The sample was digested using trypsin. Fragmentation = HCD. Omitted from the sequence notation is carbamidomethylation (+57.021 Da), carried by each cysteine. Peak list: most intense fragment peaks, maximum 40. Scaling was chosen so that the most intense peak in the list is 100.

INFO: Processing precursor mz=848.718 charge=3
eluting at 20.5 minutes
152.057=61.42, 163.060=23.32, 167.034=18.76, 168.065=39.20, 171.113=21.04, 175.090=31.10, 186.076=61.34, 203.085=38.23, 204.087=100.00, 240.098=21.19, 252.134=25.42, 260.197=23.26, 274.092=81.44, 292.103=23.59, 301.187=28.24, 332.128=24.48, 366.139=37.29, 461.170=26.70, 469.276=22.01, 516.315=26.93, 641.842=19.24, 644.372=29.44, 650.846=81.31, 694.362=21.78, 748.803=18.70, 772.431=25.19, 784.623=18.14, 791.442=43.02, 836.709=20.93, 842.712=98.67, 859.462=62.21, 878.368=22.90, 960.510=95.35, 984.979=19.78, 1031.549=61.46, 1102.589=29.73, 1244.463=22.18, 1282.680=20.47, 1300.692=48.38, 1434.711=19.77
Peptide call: MAEESSSSSSSSSPTAATSQQQQLK
Est. probability: 0.99
Next best: -
Molecular formula: C99H166N30O46S; Calculated monoisotopic mass: 2543.1293 Da; Bonds covered: 13 of 24; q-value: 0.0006; Precursor neutral mass: 2543.132 Da; Residues the ladder does not order: M1-A2, P14-T15, L24-K25
Marked peaks: 842.712: parent-H2O³⁺ | 960.510: y8 | 650.846: y12²⁺ | 859.462: y7 | 1031.549: y9 | 1300.692: y12 | 203.085: b2 | 175.090: a2 | 1102.589: y10 | 644.372: y5 | 516.315: y4 | 461.170: b4 | 772.431: y6 | 332.128: b3 | 260.197: y2 | 1244.463: b13 | 694.362: y13²⁺ | 1282.680: y12-H2O | 641.842: y12-H2O²⁺